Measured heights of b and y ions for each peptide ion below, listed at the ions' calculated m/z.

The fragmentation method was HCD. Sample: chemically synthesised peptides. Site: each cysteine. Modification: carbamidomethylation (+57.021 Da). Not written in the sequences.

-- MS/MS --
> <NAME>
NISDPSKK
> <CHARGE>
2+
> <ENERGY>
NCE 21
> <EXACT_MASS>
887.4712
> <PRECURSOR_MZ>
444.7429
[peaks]
661.352 ... 100% "y6"
228.134 ... 31% "b2"
459.293 ... 22% "y4"
387.721 ... 7% "y7++"
430.193 ... 6% "b4"
574.320 ... 5% "y5"
315.166 ... 2% "b3"
147.113 ... 2% "y1"
774.436 ... 1% "y7"
742.373 ... 1% "b7"
331.179 ... 1% "y6++"
614.278 ... 1% "b6"

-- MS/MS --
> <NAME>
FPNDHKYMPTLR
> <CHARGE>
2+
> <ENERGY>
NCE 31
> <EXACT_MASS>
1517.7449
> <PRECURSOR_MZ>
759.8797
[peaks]
686.346 ... 100% "y11++"
780.407 ... 93% "y6"
908.502 ... 60% "y7"
1045.561 ... 52% "y8"
486.303 ... 42% "y4"
523.284 ... 39% "y8++"
617.344 ... 31% "y5"
1274.631 ... 28% "y10"
474.198 ... 26% "b4"
637.819 ... 25% "y10++"
175.119 ... 24% "y1"
611.257 ... 22% "b5"
739.352 ... 20% "b6"
1160.588 ... 15% "y9"
1033.456 ... 15% "b8"
580.798 ... 8% "y9++"
245.128 ... 7% "b2"
359.171 ... 6% "b3"
902.416 ... 6% "b7"
1344.641 ... 4% "b11"
288.203 ... 3% "y2"
1371.684 ... 2% "y11"

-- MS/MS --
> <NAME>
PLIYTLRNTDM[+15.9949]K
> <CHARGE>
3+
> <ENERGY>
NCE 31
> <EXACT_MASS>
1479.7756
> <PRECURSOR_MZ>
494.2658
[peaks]
635.827 ... 100% "y10++"
211.144 ... 74% "b2"
692.369 ... 54% "y11++"
294.148 ... 52% "y2"
579.285 ... 51% "y9++"
147.113 ... 25% "y1"
594.325 ... 18% "b10++"
324.228 ... 14% "b3"
497.753 ... 11% "y8++"
994.499 ... 7% "y8"
893.451 ... 7% "y7"
1157.562 ... 6% "y9"
486.287 ... 5% "b8++"

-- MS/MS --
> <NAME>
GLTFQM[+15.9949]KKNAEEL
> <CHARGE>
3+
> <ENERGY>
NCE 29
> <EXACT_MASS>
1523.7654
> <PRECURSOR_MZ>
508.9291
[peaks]
677.837 ... 100% "y11++"
132.102 ... 45% "y1"
171.113 ... 28% "b2"
627.313 ... 24% "y10++"
697.343 ... 13% "b12++"
272.160 ... 9% "b3"
553.779 ... 8% "y9++"
632.821 ... 7% "b11++"
978.492 ... 5% "y8"
831.457 ... 4% "y7"
703.362 ... 4% "y6"
261.145 ... 3% "y2"
568.300 ... 2% "b10++"
419.229 ... 2% "b4"

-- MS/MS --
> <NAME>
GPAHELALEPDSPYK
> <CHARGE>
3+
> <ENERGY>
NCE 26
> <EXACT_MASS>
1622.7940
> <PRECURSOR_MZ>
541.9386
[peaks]
706.341 ... 100% "y6"
353.674 ... 62% "y6++"
676.341 ... 35% "b7"
789.425 ... 26% "b8"
918.468 ... 15% "b9"
494.261 ... 12% "y4"
835.383 ... 11% "y7"
459.738 ... 11% "b9++"
395.216 ... 9% "b8++"
407.229 ... 8% "y3"
605.304 ... 6% "b6"
609.288 ... 6% "y5"
609.293 ... 6% "b12++"
338.674 ... 5% "b7++"
948.467 ... 3% "y8"
147.113 ... 2% "y1"
492.220 ... 2% "b5"
363.178 ... 2% "b4"
310.176 ... 2% "y2"
303.156 ... 1% "b6++"
735.367 ... 1% "y13++"
474.737 ... 1% "y8++"
418.195 ... 1% "y7++"
1019.504 ... 1% "y9"
508.264 ... 1% "b10++"
631.319 ... 1% "y11++"
699.849 ... 1% "y12++"
155.081 ... 1% "b2"
565.777 ... 1% "b11++"
510.256 ... 1% "y9++"

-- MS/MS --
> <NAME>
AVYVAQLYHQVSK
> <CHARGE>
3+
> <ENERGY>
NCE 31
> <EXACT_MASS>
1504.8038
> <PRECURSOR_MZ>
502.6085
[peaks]
537.291 ... 100% "y9++"
668.356 ... 76% "y11++"
586.825 ... 51% "y10++"
171.113 ... 50% "b2"
761.394 ... 34% "y6"
1073.574 ... 32% "y9"
874.478 ... 29% "y7"
598.331 ... 24% "y5"
234.145 ... 24% "y2"
334.176 ... 21% "b3"
147.113 ... 16% "y1"
501.772 ... 14% "y8++"
461.272 ... 13% "y4"
1002.537 ... 11% "y8"
437.743 ... 8% "y7++"
333.213 ... 8% "y3"
717.891 ... 4% "y12++"
1172.642 ... 2% "y10"
381.201 ... 2% "y6++"
433.245 ... 2% "b4"
299.669 ... 1% "y5++"

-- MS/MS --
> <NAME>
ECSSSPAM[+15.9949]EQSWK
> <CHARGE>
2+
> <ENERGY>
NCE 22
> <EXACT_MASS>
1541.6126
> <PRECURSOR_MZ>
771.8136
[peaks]
992.451 ... 100% "y8"
1079.483 ... 25% "y9"
1253.547 ... 23% "y11"
290.081 ... 21% "b2"
496.729 ... 17% "y8++"
420.224 ... 14% "y3"
1166.515 ... 12% "y10"
677.325 ... 10% "y5"
551.177 ... 9% "b5"
540.245 ... 9% "y9++"
824.361 ... 8% "y6"
627.277 ... 8% "y11++"
377.113 ... 7% "b3"
147.113 ... 7% "y1"
333.192 ... 6% "y2"
548.283 ... 6% "y4"
464.145 ... 5% "b4"
707.292 ... 4% "y12++"
895.398 ... 4% "y7"
583.761 ... 3% "y10++"
1123.403 ... 3% "b10"
995.344 ... 2% "b9"
866.302 ... 2% "b8"
1396.514 ... 1% "b12"
719.266 ... 1% "b7"
1210.435 ... 1% "b11"

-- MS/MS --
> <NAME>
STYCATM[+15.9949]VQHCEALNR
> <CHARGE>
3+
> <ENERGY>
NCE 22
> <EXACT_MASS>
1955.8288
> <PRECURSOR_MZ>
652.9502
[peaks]
803.350 ... 100% "y13++"
723.335 ... 76% "y12++"
884.882 ... 75% "y14++"
687.816 ... 44% "y11++"
189.087 ... 23% "b2"
512.181 ... 10% "b4"
637.292 ... 9% "y10++"
450.211 ... 7% "y7++"
563.775 ... 7% "y9++"
352.150 ... 5% "b3"
514.241 ... 4% "y8++"
583.218 ... 3% "b5"
899.415 ... 3% "y7"
473.283 ... 2% "y4"
602.326 ... 2% "y5"
175.119 ... 2% "y1"
1027.474 ... 2% "y8"

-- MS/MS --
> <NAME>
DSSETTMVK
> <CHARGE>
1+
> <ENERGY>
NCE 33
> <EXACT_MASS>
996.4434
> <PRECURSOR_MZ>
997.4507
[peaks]
377.222 ... 100% "y3"
579.317 ... 86% "y5"
621.236 ... 85% "b6"
478.269 ... 80% "y4"
520.189 ... 71% "b5"
419.141 ... 52% "b4"
882.424 ... 51% "y8"
246.181 ... 47% "y2"
752.277 ... 43% "b7"
147.113 ... 30% "y1"
708.360 ... 28% "y6"
795.392 ... 25% "y7"

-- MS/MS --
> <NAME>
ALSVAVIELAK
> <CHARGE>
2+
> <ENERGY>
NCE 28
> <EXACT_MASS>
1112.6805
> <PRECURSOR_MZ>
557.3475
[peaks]
929.567 ... 100% "y9"
743.466 ... 80% "y7"
185.128 ... 51% "b2"
672.429 ... 38% "y6"
842.535 ... 27% "y8"
573.361 ... 21% "y5"
272.160 ... 17% "b3"
147.113 ... 10% "y1"
371.229 ... 7% "b4"
331.234 ... 6% "y3"
460.277 ... 6% "y4"
218.150 ... 5% "y2"
421.771 ... 5% "y8++"